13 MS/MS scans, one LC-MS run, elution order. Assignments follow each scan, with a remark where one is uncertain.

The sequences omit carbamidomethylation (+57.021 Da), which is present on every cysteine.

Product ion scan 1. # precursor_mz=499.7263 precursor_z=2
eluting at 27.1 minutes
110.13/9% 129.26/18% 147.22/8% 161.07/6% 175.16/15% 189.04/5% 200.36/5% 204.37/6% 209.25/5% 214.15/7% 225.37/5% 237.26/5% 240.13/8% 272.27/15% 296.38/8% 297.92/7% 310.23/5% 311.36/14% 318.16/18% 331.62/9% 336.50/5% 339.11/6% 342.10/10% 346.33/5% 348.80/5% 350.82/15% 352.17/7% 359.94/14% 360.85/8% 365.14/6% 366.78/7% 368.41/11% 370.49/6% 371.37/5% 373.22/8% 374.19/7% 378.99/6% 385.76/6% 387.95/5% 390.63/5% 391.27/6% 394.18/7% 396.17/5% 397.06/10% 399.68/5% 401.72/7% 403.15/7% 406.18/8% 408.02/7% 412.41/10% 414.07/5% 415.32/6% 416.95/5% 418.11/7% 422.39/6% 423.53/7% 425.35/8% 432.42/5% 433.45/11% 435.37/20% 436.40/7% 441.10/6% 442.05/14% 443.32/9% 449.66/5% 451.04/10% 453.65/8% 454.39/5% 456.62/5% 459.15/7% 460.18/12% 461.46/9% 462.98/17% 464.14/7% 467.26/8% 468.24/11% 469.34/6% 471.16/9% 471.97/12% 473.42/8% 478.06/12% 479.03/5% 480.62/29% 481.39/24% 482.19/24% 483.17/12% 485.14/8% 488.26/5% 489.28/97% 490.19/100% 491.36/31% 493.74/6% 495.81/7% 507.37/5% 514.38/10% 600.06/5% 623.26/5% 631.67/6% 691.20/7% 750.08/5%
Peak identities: nothing assigned
Possible identities: no peptide assigned

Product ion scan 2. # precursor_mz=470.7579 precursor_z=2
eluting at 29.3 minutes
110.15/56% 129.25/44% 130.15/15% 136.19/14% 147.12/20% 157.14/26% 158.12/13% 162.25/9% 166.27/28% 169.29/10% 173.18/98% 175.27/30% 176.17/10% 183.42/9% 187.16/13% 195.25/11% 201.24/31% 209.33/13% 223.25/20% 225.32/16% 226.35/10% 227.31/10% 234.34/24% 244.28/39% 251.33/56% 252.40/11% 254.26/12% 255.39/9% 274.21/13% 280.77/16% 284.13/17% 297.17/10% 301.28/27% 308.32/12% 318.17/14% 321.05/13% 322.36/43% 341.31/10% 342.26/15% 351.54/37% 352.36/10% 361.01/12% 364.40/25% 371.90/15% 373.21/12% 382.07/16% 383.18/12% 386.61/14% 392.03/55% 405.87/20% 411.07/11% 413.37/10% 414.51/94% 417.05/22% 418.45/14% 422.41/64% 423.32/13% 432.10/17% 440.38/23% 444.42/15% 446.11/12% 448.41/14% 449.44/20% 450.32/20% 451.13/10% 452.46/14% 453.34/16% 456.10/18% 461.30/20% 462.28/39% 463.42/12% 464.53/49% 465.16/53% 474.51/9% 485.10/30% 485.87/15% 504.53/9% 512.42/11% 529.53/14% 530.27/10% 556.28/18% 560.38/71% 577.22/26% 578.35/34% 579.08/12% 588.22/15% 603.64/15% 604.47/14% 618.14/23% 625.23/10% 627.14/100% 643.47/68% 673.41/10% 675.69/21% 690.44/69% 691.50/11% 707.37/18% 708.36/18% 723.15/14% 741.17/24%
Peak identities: nothing assigned
Possible identities: unassigned

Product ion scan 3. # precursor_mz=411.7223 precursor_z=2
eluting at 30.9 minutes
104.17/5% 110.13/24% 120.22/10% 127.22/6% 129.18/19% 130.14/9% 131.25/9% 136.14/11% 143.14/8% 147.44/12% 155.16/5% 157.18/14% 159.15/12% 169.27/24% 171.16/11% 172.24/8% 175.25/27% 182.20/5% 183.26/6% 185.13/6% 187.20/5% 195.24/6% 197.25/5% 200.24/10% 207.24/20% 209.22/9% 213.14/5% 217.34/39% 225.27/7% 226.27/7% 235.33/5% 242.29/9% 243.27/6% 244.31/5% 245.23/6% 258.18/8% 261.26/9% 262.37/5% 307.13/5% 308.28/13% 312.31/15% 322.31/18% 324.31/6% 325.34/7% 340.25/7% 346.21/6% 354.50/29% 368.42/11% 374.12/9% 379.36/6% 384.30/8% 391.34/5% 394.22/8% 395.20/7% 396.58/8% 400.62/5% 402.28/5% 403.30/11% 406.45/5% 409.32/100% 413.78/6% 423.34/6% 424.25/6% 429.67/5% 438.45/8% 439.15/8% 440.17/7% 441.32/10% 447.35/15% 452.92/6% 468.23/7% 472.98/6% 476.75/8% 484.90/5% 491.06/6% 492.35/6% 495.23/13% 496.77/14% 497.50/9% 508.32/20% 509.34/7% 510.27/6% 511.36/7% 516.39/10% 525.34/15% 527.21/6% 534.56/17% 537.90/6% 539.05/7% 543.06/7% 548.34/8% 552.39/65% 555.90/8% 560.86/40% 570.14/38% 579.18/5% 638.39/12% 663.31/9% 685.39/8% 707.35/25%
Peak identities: nothing assigned
Possible identities: no reliable match

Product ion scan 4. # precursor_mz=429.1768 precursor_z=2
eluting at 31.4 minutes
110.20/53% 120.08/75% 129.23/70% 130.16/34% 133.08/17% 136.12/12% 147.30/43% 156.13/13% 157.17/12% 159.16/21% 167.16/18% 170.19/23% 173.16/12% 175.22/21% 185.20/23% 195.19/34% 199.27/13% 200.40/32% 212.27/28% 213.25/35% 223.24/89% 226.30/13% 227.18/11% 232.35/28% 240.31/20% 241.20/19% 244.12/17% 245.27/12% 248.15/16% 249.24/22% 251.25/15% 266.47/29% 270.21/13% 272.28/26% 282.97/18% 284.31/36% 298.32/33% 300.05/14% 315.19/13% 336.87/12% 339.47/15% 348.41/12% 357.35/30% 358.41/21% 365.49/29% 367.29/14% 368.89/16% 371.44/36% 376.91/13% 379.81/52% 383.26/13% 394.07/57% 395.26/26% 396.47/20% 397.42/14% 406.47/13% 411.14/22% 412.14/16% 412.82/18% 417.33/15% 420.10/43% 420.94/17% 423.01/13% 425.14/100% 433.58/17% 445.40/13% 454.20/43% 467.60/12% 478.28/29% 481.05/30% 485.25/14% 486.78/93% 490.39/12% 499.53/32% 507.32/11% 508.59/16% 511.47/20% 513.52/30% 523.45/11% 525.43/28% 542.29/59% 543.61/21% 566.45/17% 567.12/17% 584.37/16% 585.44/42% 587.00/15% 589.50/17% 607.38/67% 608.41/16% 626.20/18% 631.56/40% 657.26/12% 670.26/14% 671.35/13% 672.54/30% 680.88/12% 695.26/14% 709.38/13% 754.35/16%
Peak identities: 136.12 Y immonium; 175.22 y1; 223.24 a2; 251.25 b2; 420.10 parent-H2O^2; 478.28 y4; 607.38 y5; 608.41 y5 isotope; 626.20 b5
Possible identities: {"SYEMDGR": "80%", "other": "20%"}

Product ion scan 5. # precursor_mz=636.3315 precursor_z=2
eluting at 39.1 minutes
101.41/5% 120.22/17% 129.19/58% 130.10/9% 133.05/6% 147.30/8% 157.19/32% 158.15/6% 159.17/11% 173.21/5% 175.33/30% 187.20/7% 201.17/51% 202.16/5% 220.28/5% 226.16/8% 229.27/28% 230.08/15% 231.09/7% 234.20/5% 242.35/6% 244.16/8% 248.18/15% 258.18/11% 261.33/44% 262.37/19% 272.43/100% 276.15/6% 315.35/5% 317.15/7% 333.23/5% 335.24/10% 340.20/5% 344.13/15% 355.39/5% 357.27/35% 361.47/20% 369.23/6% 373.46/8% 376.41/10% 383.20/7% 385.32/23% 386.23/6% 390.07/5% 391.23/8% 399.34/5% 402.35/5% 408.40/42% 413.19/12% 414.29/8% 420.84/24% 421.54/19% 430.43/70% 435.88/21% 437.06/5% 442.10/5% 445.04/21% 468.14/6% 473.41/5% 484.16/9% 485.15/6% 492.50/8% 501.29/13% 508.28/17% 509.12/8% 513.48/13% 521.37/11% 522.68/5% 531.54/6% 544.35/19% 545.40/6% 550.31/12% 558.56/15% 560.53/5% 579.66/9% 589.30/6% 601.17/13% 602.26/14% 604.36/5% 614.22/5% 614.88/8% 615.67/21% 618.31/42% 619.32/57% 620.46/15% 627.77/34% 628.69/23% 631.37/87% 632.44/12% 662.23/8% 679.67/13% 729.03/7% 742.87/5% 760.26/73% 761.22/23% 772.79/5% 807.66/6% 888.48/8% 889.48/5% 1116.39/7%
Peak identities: nothing assigned
Possible identities: no confident match

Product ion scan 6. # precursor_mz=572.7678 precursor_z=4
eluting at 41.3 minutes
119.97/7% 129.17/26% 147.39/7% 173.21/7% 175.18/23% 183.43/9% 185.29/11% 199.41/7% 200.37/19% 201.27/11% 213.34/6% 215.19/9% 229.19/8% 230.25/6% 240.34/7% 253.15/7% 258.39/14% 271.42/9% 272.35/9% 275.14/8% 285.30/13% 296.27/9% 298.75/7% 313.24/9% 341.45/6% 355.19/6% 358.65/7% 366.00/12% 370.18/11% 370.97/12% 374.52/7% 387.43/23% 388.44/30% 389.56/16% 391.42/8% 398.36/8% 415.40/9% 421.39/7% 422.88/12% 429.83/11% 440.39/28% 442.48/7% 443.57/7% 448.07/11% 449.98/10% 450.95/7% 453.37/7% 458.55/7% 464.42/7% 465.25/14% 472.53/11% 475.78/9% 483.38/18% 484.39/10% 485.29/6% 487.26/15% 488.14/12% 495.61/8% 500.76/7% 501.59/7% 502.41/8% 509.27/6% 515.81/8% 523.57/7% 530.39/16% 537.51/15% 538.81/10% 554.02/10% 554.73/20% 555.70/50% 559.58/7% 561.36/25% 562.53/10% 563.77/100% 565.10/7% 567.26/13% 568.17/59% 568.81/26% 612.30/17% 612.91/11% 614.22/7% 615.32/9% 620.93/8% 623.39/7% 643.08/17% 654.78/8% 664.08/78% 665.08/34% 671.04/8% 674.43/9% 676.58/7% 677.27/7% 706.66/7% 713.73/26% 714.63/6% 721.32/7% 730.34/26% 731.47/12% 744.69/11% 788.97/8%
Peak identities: 538.81 y10^2; 567.26 y11^2; 568.17 parent-H2O^4; 612.30 b5
Possible identities: {"EESHEQSAEQGKSSSQELGLK": "40%", "QEM(ox)ASASSSQRGRSGSGNFGGGR via the M+1 peak": "10%", "other": "50%"}
The fragments do not clearly separate these candidates.

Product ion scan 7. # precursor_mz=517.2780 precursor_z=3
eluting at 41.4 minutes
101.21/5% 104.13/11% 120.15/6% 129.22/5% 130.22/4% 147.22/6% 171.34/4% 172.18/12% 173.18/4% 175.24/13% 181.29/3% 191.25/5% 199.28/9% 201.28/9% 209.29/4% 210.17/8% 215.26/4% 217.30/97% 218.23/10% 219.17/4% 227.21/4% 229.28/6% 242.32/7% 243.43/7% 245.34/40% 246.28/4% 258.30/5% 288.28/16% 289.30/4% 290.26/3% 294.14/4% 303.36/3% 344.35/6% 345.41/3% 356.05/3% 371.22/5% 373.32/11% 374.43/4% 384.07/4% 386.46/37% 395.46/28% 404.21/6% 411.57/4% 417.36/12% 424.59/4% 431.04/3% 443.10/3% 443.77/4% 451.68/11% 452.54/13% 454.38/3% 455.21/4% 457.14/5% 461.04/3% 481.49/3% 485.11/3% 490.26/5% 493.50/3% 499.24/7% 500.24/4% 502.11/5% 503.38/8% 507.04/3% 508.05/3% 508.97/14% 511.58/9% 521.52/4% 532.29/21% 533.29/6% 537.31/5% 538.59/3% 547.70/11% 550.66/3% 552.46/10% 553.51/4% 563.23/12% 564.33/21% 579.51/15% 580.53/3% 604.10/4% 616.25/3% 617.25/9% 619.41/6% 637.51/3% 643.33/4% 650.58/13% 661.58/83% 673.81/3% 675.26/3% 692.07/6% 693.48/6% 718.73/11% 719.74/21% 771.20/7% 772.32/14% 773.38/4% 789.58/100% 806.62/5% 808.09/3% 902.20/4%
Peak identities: 147.22 y1; 386.46 b8^2; 455.21 y4; 457.14 b4; 547.70 y11^2; 552.46 y5; 553.51 y5 isotope; 643.33 b6; 661.58 y13^2; 718.73 y14^2
Possible identities: {"IDDIADGAVKPPPNK": "45%", "other": "55%"}

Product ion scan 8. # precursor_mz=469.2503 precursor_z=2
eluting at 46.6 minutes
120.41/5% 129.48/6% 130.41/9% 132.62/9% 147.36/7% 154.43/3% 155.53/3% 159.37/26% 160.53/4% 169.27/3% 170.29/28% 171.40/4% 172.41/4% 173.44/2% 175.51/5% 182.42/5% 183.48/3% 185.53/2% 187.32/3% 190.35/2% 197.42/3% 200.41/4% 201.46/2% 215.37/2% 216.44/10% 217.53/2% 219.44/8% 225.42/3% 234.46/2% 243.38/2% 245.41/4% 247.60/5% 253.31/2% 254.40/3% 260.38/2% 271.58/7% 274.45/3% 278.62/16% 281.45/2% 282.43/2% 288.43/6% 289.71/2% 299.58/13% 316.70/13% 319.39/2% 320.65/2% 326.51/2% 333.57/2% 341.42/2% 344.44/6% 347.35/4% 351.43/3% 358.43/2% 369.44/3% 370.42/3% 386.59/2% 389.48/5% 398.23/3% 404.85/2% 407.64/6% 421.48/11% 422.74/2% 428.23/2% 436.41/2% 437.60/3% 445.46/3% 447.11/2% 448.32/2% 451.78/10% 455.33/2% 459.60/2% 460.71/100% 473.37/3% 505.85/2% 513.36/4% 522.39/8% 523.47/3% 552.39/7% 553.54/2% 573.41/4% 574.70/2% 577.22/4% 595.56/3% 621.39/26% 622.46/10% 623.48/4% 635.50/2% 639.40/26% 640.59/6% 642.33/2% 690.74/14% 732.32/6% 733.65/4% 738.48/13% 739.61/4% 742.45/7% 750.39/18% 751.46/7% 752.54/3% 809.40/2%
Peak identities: 421.48 y3; 460.71 parent-H2O^2; 552.39 y4; 553.54 y4 isotope; 621.39 y5-H2O; 622.46 y5-H2O isotope; 639.40 y5; 640.59 y5 isotope; 738.48 y6; 739.61 y6 isotope
Possible identities: {"QAVSMFVR": "75%", "other": "25%"}

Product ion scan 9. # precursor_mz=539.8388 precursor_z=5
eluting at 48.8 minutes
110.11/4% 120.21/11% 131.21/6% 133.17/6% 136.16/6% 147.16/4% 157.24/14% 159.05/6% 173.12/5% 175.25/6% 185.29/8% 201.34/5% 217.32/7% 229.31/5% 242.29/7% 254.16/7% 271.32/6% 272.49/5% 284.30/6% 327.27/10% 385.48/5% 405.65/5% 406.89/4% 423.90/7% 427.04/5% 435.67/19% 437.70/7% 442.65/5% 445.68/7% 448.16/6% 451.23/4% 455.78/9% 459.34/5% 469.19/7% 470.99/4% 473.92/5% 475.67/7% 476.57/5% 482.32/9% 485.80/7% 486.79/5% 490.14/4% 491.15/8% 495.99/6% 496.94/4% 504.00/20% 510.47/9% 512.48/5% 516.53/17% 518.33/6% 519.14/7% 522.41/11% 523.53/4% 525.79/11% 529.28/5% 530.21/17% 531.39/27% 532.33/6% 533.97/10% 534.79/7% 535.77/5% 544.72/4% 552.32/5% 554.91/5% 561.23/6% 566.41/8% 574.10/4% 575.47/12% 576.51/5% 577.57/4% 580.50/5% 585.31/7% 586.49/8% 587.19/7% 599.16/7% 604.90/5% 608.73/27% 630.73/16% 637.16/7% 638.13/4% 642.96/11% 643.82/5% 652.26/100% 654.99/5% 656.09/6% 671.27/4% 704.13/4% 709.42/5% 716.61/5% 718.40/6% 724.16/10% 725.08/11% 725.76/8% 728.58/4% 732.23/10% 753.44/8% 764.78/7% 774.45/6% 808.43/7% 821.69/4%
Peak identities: 110.11 H immonium; 120.21 F immonium; 159.05 b2; 448.16 y3; 491.15 a5; 516.53 y13^3; 519.14 b5; 575.47 b10^2; 585.31 y4; 642.96 y11-H2O^2; 652.26 y11^2; 732.23 y5
Possible identities: {"ASLSCHFADCPFSGTSTHFHCLR": "99%"}

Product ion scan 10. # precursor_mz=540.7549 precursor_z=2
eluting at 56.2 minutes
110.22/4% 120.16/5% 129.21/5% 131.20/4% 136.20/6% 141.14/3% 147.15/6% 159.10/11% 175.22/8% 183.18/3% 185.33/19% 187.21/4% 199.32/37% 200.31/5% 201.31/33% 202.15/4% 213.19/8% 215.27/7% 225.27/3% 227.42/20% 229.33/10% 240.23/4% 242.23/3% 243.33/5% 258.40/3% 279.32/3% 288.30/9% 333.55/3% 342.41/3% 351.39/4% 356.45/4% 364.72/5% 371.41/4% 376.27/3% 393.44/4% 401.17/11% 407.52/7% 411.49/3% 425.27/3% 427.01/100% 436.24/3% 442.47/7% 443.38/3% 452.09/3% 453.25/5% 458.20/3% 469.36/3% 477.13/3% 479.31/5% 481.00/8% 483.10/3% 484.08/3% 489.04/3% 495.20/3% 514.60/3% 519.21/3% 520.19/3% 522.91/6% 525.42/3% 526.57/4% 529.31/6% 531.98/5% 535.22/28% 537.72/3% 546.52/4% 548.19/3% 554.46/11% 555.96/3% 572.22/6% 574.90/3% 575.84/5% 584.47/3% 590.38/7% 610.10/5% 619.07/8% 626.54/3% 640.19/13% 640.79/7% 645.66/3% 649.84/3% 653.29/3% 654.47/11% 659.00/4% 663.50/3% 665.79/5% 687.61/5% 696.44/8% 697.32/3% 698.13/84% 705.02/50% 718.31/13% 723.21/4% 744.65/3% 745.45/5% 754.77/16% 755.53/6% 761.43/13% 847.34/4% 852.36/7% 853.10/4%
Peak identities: nothing assigned
Possible identities: unidentified

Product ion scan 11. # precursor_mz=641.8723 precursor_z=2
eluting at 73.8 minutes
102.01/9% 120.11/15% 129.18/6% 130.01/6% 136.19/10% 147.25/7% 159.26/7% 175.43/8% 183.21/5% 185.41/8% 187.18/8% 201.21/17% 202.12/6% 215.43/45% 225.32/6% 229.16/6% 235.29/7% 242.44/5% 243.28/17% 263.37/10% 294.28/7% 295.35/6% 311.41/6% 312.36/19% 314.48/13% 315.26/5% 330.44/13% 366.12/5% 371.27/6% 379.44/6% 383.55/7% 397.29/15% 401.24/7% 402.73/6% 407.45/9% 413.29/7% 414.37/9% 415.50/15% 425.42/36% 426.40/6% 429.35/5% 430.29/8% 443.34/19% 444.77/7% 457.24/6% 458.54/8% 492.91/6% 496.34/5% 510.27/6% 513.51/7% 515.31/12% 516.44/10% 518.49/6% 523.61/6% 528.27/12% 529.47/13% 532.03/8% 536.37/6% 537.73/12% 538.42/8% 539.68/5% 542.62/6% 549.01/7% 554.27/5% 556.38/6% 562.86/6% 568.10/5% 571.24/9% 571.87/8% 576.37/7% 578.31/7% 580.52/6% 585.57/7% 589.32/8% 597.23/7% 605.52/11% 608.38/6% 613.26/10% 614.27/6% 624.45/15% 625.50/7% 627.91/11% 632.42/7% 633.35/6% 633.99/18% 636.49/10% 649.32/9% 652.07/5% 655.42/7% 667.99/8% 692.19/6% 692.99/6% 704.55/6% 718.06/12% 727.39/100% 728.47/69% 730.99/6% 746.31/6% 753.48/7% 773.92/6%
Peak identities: 102.01 a1; 175.43 y1; 215.43 a2; 243.28 b2; 312.36 b3-H2O; 330.44 b3; 401.24 y3; 425.42 b4-H2O; 426.40 b4-H2O isotope; 443.34 b4; 515.31 y4; 538.42 b5-H2O; 556.38 b5; 727.39 y6
Possible identities: {"EISLLPDNLLR": "95%"}

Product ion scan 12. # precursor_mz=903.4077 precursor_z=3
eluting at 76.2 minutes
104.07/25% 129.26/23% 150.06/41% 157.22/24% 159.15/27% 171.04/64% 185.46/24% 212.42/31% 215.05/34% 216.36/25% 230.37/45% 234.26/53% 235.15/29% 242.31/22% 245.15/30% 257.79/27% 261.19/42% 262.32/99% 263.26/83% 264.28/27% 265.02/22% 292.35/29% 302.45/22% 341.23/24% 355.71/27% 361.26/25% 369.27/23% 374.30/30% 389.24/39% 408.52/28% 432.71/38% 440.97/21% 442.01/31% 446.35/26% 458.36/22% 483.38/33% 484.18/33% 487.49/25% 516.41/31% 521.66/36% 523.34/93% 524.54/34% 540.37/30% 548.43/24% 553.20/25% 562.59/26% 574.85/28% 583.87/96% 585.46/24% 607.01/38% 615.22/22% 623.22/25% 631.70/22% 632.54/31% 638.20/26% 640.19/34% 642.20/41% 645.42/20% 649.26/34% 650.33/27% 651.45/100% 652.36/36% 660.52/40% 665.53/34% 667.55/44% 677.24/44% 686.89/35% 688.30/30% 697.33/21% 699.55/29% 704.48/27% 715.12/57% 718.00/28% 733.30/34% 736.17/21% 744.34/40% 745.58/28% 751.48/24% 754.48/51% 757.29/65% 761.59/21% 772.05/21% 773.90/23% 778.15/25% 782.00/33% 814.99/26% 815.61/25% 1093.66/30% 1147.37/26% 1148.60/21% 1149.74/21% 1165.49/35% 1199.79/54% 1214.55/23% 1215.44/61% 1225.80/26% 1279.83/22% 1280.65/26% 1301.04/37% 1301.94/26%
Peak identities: nothing assigned
Possible identities: no peptide assigned

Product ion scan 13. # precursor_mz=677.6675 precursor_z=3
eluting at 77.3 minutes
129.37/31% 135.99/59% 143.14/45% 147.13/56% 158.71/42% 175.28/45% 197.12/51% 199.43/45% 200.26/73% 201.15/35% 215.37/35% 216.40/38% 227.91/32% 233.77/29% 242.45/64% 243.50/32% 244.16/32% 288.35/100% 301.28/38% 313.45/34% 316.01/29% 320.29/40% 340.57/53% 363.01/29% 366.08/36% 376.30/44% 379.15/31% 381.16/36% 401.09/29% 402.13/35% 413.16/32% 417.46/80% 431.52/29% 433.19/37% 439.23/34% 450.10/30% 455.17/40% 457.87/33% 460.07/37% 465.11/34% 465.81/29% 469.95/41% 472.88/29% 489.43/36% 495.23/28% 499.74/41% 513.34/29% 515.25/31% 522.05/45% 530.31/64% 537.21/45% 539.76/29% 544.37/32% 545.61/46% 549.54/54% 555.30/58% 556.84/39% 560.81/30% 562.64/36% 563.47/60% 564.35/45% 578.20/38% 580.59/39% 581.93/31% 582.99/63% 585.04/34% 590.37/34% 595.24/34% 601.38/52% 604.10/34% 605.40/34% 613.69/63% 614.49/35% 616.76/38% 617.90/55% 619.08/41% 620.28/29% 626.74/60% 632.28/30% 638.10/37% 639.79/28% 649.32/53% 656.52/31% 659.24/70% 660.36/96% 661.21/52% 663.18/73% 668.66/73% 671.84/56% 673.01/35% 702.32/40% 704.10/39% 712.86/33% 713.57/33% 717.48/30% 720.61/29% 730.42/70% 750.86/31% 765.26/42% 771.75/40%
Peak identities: nothing assigned
Possible identities: unknown

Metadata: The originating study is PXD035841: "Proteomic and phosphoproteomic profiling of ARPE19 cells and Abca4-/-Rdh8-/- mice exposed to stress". The study's record names Homo sapiens and Mus musculus. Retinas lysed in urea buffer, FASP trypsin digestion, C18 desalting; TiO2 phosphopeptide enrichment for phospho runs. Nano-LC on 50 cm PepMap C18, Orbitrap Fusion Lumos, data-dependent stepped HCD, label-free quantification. Conditions of this sample: genotype: Abca4-/-Rdh8-/- double knockout; material: retina. Peptides were produced with trypsin as the protease. The measurements used Orbitrap Fusion Lumos as the mass spectrometer and HCD for fragmentation. Fragment m/z values are accurate only to about 0.5.